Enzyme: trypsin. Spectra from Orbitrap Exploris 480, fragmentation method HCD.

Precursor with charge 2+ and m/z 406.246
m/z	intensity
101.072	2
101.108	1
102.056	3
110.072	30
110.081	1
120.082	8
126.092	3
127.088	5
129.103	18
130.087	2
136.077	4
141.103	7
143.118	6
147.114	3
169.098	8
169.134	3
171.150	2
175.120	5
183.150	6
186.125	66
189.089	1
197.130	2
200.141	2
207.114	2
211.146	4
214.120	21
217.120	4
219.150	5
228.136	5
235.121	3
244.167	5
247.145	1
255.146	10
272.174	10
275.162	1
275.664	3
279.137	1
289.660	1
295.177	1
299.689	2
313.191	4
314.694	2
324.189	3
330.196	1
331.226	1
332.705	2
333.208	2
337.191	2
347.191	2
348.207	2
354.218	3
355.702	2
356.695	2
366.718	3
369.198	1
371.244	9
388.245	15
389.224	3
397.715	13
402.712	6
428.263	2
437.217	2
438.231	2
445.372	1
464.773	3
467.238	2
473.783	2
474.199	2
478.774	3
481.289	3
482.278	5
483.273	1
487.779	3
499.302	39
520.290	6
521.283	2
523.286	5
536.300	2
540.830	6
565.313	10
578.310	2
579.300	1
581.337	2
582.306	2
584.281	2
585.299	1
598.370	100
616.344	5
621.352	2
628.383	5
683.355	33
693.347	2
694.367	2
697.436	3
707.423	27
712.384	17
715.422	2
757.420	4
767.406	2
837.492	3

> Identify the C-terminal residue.
The residue is arginine (R).

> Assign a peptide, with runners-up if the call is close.
NVVQVPR
Estimated probability: 99%
Close rivals: none found

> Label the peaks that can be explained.
175.120 [y(1)], 272.174 [y(2)], 371.244 [y(3)], 499.302 [y(4)], 598.370 [y(5)], 299.689 [y(5)++], 697.436 [y(6)], 214.120 [b(2)], 313.191 [b(3)], 255.146 [y(2)-NH3], 354.218 [y(3)-NH3], 481.289 [y(4)-H2O], 482.278 [y(4)-NH3], 581.337 [y(5)-NH3], 295.177 [b(3)-H2O], 523.286 [b(5)-NH3], 186.125 [a(2)], 169.134 [internal-VP-CO], 197.130 [internal-VP], 200.141 [internal-VQ-CO], 228.136 [internal-VQ], 101.072 [immonium Q]

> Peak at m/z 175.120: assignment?
Ion: y(1). m/z: 175.120. Corresponds to the last residue (R), charge 1+.

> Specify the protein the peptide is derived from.
DUF499 domain-containing protein (GFC01_12375, A0A6N7ISI3, Desulfofundulus thermobenzoicus), residues 871 to 877.

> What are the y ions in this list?
y1, y2, y3, y4, y5 and y6.